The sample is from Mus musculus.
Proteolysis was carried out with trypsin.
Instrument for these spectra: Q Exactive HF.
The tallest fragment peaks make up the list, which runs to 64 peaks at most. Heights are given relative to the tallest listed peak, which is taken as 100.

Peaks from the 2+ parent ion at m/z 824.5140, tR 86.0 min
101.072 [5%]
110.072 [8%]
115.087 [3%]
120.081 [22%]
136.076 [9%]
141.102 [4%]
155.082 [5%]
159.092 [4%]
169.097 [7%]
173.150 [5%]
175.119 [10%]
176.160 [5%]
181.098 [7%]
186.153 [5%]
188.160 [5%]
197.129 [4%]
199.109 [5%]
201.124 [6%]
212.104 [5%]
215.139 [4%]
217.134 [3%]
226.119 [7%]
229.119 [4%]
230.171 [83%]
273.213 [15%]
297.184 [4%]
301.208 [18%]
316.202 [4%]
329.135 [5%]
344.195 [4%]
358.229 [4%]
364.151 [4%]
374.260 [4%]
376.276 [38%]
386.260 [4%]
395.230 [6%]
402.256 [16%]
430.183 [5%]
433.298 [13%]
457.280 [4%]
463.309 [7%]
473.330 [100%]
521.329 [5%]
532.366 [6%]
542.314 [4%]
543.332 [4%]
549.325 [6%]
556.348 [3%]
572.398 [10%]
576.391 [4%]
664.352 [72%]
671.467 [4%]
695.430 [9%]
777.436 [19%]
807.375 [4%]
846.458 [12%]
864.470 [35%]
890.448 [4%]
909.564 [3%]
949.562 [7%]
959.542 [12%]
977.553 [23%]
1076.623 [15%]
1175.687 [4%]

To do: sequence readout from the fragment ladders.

For precursor m/z 824.5140 and charge 2+: neutral mass 1647.013 Da.

Reading from the C-terminal end, the y series starts at water plus a proton (19.018):
y1 376.276: +357.258 = K(+229.16)
y2 473.330: +97.054 = P
y3 572.398: +99.068 = V
y4 671.467: +99.069 = V
Delta (MH+ - last y): 976.55 = a stretch of undetermined residues

Beginning at a proton (1.007), read the b ions from the N-terminus:
b1 301.208: +300.201 = A with the terminal +229.16
b2 402.256: +101.048 = T
b3 549.325: +147.069 = F
b4 664.352: +115.027 = D
b5 777.436: +113.084 = L/I
b6 864.470: +87.034 = S
b7 977.553: +113.083 = L/I
b8 1076.623: +99.070 = V
b9 1175.687: +99.064 = V
Remainder from the last b ion to MH+ minus water: 454.32 = a gap (could be K(+229.16) + P, in either order)

The match is the peptide (+229.16)-ATFDISLVVPK(+229.16). Its calculated mass is 1647.001 Da. The steps do not tell L from I, so the letters chosen there are not shown by the ladders.

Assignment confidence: firm
Explained peaks: 120.08 -> immonium F, 197.13 -> internal-VP, 201.12 -> internal-IS, 229.12 -> internal-DI, 230.17 -> intact tag, 273.21 -> a1+, 301.21 -> b1+, 364.15 -> internal-TFD, 374.26 -> a2+, 376.28 -> y1+, 402.26 -> b2+, 473.33 -> y2+, 521.33 -> a3+, 549.33 -> b3+, 572.40 -> y3+, 664.35 -> b4+, 671.47 -> y4+, 777.44 -> b5+, 846.46 -> b6-H2O+, 864.47 -> b6+, 949.56 -> a7+, 959.54 -> b7-H2O+, 977.55 -> b7+, 1076.62 -> b8+, 1175.69 -> b9+